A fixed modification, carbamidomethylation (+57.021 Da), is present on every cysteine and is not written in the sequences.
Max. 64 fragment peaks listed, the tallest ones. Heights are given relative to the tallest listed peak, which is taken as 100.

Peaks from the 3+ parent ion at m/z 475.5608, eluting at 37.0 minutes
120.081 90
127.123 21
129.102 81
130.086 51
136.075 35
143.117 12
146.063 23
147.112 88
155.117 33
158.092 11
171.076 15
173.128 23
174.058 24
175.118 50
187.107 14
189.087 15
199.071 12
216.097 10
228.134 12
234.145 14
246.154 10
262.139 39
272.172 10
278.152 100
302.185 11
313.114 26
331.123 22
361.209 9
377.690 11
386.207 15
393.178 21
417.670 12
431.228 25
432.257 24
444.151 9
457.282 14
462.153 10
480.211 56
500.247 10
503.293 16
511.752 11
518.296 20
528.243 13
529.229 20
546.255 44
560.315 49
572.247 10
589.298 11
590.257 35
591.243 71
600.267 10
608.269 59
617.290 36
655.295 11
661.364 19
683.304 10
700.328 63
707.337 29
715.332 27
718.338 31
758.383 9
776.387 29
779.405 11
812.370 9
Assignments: y1 +K at 147.112; y2 +M at 278.152; y3 +D at 393.178; y4 +S at 480.211; y5 +Q at 608.269; y6 +V at 707.337; b1 +[+26.0157]-K at 155.117; b2 +F at 302.185; b3 +E at 431.228; b4 +D at 546.255; b5 +A at 617.290; b6 +T at 718.338; y1-H2O at 129.102; y1-NH3 at 130.086; y5-H2O at 590.257; y5-NH3 at 591.243; b4-H2O at 528.243; b4-NH3 at 529.229; b5-NH3 at 600.267; b6-H2O at 700.328; a1 at 127.123; a5 at 589.298; internal QS at 216.097; internal VQ at 228.134; internal QSD-H2O at 313.114; internal QSD at 331.123; imm(F) at 120.081
Plausible peptides:
1. [+26.0157]-KFEDATVQSDMK - 90%
Modifications: an acetaldehyde adduct on the N-terminus
Calculated mass: 1423.6653 Da
Precursor error: -3.3 ppm
Intensity explained: 62%

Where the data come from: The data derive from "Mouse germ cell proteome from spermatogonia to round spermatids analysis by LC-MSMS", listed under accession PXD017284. Organism of origin: Mus musculus. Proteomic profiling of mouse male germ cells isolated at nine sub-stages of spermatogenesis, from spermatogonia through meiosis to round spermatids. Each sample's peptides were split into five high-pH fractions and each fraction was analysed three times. Sample conditions: material: male germ cells; time: round spermatids; fraction: fraction 1. The proteins had been digested by trypsin. Mass spectrometer Q Exactive HF, fragmentation HCD.